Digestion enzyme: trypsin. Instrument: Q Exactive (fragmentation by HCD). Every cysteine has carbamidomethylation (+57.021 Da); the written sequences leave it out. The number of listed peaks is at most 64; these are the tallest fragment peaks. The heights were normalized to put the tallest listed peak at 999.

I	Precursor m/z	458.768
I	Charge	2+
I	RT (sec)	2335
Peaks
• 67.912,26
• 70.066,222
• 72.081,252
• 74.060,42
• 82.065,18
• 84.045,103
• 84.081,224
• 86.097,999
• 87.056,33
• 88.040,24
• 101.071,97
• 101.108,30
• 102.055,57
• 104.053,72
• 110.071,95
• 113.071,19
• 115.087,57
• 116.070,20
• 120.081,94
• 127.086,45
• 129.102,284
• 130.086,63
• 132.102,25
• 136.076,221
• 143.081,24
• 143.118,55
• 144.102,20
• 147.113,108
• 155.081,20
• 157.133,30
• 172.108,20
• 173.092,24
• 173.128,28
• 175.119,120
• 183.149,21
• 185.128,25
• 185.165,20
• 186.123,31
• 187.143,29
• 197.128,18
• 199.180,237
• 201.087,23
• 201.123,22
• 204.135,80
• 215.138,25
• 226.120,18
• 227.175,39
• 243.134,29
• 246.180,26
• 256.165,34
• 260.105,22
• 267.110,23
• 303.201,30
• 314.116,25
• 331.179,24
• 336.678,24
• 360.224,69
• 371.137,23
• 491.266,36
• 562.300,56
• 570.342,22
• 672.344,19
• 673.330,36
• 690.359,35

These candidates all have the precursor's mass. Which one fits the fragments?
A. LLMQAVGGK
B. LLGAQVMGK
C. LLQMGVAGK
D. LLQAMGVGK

LLQAMGVGK, option D.

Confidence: confident, 99%
Ions assigned:
72.081	V immonium
84.045	Q-NH3 immonium
84.081	K-NH3 immonium
86.097	L/I immonium
101.071	Q immonium
101.108	K immonium
104.053	M immonium
129.102	y1-H2O
130.086	y1-NH3
147.113	y1
186.123	y2-H2O
199.180	a2
204.135	y2
227.175	b2
260.105	AMG internal
303.201	y3
360.224	y4
491.266	y5
562.300	y6
673.330	y7-NH3
690.359	y7